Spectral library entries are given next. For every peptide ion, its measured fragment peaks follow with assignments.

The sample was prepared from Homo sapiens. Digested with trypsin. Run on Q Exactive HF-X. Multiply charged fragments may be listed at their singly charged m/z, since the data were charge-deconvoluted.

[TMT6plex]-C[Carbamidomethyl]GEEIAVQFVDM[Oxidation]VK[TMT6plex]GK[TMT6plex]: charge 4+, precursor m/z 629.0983
101.071 17 imm(Q)
102.055 13 imm(E)
110.072 13
120.081 60 imm(F)
171.113 14
173.129 13
175.119 18
228.135 13
230.171 60 whole tag
331.219 16
376.277 25 y_1
433.299 32 y_2
471.313 16
499.310 32
558.347 21
576.267 20 b_3
583.394 34
627.370 62
677.315 11 a_4
680.448 75
705.310 100 b_4
790.557 22 y_3
807.457 11
818.394 47 b_5
889.431 60 b_6
889.626 12 y_4
906.527 11
972.664 35 y_5-CH4SO
993.561 15
1036.662 16 y_5
1087.691 35 y_6-CH4SO
1151.689 19 y_6
1186.760 30 y_7-CH4SO
1250.758 15 y_7
1333.829 42 y_8-CH4SO
1397.828 17 y_8
1444.864 19
1461.889 19 y_9-CH4SO
1561.977 16
1808.159 12
P(correct): 99%

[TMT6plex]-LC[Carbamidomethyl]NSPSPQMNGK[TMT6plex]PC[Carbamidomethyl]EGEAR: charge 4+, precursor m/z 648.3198
110.071 8
115.087 17
157.098 10 SP-CO internal
167.082 8 SP-H2O internal
175.119 23 y_1
185.092 8 SP internal
198.124 7 PQ-CO internal
226.119 27 PQ internal
230.171 58 whole tag
246.157 23 y_2
315.260 14 a_1
343.255 29 b_1
432.221 11 y_4
503.286 23 b_2
589.335 7 a_3
616.818 8 y_9²⁺
617.329 36 b_3
660.372 6 MNGK[TMT6plex] internal
676.367 20 a_4
686.351 30 b_4-H2O
704.362 48 b_4
814.453 10
818.348 31 y_7
860.449 10 a_6
882.574 14
885.484 7 PQMNGK[TMT6plex] internal
888.447 18 b_6
1066.660 18
1130.659 7
1322.593 7
1346.671 23 y_10
1477.713 42 y_11
1537.859 7
1547.704 7
1588.746 17 y_12-NH3
1605.772 14 y_12
1702.825 36 y_13
1724.988 18
1880.105 100
1944.118 26
P(correct): 99%

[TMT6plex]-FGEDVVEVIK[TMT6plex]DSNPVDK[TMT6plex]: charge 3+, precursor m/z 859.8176
102.055 5 imm(E)
110.072 20
120.081 16 imm(F)
136.076 11
159.092 7
173.150 7
175.119 11
176.160 5
188.160 6
230.171 100 whole tag
248.182 10
329.239 4
349.245 5 a_1
376.277 47 y_1
377.240 9 b_1
491.304 8 y_2
563.304 5 b_3
678.332 25 b_4
687.426 19 y_4
777.400 9 b_5
862.489 7
876.470 6 b_6
888.502 8 y_6
1003.529 6 y_7
1005.511 13 b_7
1104.581 8 b_8
1201.656 6
1318.750 5
1360.785 6 y_8
1473.871 6 y_9
1573.925 7
1689.953 20 b_11
1776.994 6 b_12
1863.030 5 a_13
1891.027 15 b_13
2202.181 12 b_16
2348.283 5
2420.324 32
2559.435 6
2577.451 81 precursor
P(correct): 99%

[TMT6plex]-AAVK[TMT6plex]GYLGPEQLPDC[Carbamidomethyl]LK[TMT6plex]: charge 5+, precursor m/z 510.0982
101.071 6 imm(Q)
120.081 5
133.043 15 imm(C(cam))
136.076 28 imm(Y)
155.082 7 GP internal
185.093 5 PD-CO internal
199.108 5 PE-CO internal
213.088 20 PD internal
227.103 12 PE internal
230.114 7
230.171 30 whole tag
282.110 6
284.125 7 GPE internal
301.208 5 b_1
355.162 18 PEQ internal
372.246 12 b_2
373.119 7 PDC[Carbamidomethyl] internal
376.277 100 y_1
412.184 4 GPEQ internal
468.246 5 PEQL internal
471.314 4 b_3
489.362 31 y_2
596.398 5
649.393 9 y_3
764.420 7 y_4
828.573 20 b_4
857.600 5 a_5
861.474 23 y_5
885.595 74 b_5
1020.664 66 a_6
1048.659 89 b_6
1133.749 13 a_7
1161.744 43 b_7
1218.765 83 b_8
1299.781 6
1416.867 8 a_10
1444.863 26 b_10
1461.886 10
1544.927 9 a_11
1572.921 28 b_11
P(correct): 99%

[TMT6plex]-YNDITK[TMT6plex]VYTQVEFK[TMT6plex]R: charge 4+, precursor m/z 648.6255
102.055 3 imm(E)
110.072 24
120.081 12 imm(F)
136.076 17 imm(Y)
159.092 4
173.150 4
175.119 18 y_1
230.171 47 whole tag
248.181 13
376.277 9
622.305 20 b_3
643.379 6
662.420 3 y_3-NH3
679.448 10 y_3
757.421 14
791.463 3 y_4-NH3
870.504 3
1136.662 6 y_7
1176.687 4
1193.697 11 b_6
1232.725 11
1292.766 9 b_7
1299.728 8 y_8
1398.800 4 y_9
1455.830 6 b_8
1556.877 4 b_9
1684.939 5 b_10
1815.075 4
1970.190 20 y_12
2200.263 6
2277.235 11
2283.252 7
2363.329 7
2392.345 4
2417.350 6
2419.352 10
2435.367 85
2547.462 5
2574.474 5
2591.488 100 precursor
P(correct): 99%